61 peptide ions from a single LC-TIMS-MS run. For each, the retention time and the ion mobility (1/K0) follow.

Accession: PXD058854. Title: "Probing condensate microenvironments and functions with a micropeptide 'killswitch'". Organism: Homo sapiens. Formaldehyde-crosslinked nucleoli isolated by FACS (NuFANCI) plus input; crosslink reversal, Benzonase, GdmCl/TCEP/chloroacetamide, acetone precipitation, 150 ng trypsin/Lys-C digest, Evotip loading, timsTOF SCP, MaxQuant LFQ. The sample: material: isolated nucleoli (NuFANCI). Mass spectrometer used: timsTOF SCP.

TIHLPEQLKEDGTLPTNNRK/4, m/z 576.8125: 29.3 min, 1/K0 0.867
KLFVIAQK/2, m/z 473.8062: 25.1 min, 1/K0 0.819
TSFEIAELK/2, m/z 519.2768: 36.0 min, 1/K0 0.837
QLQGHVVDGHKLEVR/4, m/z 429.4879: 18.3 min, 1/K0 0.747
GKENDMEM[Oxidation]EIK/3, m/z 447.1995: 14.8 min, 1/K0 0.726
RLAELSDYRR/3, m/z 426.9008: 17.5 min, 1/K0 0.749
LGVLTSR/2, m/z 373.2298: 21.2 min, 1/K0 0.742
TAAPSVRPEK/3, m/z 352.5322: 11.9 min, 1/K0 0.717
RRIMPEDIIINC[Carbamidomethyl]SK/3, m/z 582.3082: 31.1 min, 1/K0 0.797
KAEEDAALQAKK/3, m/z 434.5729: 11.1 min, 1/K0 0.728
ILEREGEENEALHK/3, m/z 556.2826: 15.0 min, 1/K0 0.828
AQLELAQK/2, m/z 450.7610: 18.6 min, 1/K0 0.789
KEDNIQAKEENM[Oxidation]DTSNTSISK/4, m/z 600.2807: 12.8 min, 1/K0 0.838
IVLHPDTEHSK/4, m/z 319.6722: 13.4 min, 1/K0 0.692
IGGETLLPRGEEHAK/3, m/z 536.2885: 20.5 min, 1/K0 0.830
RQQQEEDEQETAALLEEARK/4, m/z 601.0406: 28.9 min, 1/K0 0.842
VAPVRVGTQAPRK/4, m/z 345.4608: 13.3 min, 1/K0 0.708
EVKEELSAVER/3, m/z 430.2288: 19.5 min, 1/K0 0.763
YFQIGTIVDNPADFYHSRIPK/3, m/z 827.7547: 45.4 min, 1/K0 1.019
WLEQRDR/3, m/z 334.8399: 14.2 min, 1/K0 0.673
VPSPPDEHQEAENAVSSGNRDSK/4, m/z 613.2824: 17.2 min, 1/K0 0.888
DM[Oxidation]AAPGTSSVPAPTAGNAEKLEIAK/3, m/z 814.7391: 31.2 min, 1/K0 0.972
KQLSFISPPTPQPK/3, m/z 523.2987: 31.5 min, 1/K0 0.842
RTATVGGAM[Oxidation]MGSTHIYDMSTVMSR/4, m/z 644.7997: 34.0 min, 1/K0 0.922
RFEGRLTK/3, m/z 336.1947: 11.7 min, 1/K0 0.672
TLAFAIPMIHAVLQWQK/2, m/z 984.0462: 61.6 min, 1/K0 1.265
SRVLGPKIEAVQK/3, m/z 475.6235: 18.6 min, 1/K0 0.857
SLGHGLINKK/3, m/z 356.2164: 13.4 min, 1/K0 0.681
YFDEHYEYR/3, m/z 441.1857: 21.2 min, 1/K0 0.751
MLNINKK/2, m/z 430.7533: 14.1 min, 1/K0 0.769
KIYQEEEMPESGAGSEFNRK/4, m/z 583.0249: 22.3 min, 1/K0 0.861
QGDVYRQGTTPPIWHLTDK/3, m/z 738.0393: 34.4 min, 1/K0 0.937
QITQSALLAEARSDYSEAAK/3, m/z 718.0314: 36.8 min, 1/K0 0.973
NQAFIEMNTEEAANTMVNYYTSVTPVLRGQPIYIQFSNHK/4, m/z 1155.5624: 60.4 min, 1/K0 1.212
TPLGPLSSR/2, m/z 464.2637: 24.6 min, 1/K0 0.803
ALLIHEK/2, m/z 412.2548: 17.1 min, 1/K0 0.784
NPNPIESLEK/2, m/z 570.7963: 29.4 min, 1/K0 0.874
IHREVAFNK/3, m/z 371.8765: 12.4 min, 1/K0 0.725
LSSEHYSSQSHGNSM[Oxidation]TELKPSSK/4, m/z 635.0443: 12.3 min, 1/K0 0.878
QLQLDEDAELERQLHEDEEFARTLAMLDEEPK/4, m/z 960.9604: 56.6 min, 1/K0 1.132
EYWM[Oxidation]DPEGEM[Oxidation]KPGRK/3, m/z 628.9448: 18.0 min, 1/K0 0.811
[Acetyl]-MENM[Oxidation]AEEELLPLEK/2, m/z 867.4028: 48.5 min, 1/K0 1.126
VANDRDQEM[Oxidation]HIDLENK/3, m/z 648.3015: 15.8 min, 1/K0 0.889
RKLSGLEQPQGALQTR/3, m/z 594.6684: 20.1 min, 1/K0 0.830
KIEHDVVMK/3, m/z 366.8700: 12.6 min, 1/K0 0.700
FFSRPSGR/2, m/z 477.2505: 14.8 min, 1/K0 0.827
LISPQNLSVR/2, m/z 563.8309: 31.4 min, 1/K0 0.880
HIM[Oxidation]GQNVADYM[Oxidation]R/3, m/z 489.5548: 15.2 min, 1/K0 0.775
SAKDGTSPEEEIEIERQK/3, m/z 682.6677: 20.2 min, 1/K0 0.929
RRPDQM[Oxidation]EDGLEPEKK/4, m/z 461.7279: 11.5 min, 1/K0 0.762
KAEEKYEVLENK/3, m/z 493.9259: 15.4 min, 1/K0 0.810
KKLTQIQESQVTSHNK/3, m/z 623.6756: 12.4 min, 1/K0 0.891
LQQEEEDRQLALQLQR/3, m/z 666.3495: 29.7 min, 1/K0 0.840
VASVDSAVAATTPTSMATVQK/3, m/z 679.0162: 32.5 min, 1/K0 0.998
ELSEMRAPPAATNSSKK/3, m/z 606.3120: 16.0 min, 1/K0 0.895
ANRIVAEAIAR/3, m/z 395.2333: 21.4 min, 1/K0 0.758
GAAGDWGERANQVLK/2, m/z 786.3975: 27.8 min, 1/K0 1.081
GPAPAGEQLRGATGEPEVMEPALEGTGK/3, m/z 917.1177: 34.3 min, 1/K0 0.987
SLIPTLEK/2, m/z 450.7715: 35.2 min, 1/K0 0.801
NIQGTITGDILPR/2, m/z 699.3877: 39.9 min, 1/K0 1.001
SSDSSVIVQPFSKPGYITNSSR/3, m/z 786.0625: 35.9 min, 1/K0 0.943